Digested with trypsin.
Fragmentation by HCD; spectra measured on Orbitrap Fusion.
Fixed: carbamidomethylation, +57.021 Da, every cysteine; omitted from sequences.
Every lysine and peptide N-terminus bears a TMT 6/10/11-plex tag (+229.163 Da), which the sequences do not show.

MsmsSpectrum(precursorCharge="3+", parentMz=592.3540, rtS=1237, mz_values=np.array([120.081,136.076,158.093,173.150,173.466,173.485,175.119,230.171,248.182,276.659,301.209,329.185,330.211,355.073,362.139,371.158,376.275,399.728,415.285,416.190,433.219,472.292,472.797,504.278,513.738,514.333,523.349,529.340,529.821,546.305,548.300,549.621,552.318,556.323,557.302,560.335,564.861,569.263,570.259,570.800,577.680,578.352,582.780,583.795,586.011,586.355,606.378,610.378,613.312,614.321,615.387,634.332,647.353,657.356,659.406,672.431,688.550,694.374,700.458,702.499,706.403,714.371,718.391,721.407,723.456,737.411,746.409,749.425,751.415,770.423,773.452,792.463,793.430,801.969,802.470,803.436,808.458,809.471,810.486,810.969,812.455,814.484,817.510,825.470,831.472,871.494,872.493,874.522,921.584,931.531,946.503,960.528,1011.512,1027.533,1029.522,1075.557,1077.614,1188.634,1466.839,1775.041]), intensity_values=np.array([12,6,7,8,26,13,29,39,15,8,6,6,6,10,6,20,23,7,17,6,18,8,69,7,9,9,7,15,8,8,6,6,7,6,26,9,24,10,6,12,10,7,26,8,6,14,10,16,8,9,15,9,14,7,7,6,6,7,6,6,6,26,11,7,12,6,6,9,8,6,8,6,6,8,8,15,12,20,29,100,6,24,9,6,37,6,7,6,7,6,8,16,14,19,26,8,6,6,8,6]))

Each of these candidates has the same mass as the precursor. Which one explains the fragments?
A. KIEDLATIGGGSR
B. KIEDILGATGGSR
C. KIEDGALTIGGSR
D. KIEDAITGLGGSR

A - KIEDLATIGGGSR. b and y ions matched to peaks: 14 for A, 9 for B, 7 for C and 11 for D.

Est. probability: 99%
Peak assignments: y1 = 175.119 | y5 = 433.219 | y6 = 546.305 | y7 = 647.353 | y8 = 718.391 | y9 = 831.472 | y10 = 946.503 | y11 = 1075.557 | y12 = 1188.634 | b3 2+ = 415.285 | b4 2+ = 472.797 | b5 2+ = 529.340 | b6 2+ = 564.861 | b7 2+ = 615.387 | y1-NH3 = 158.093 | y5-NH3 = 416.190 | b7-H2O 2+ = 606.378 | b12-NH3 2+ = 792.463 | prec-H2O 3+ = 586.355 | internal-TIGG = 329.185 | cleaved tag = 230.171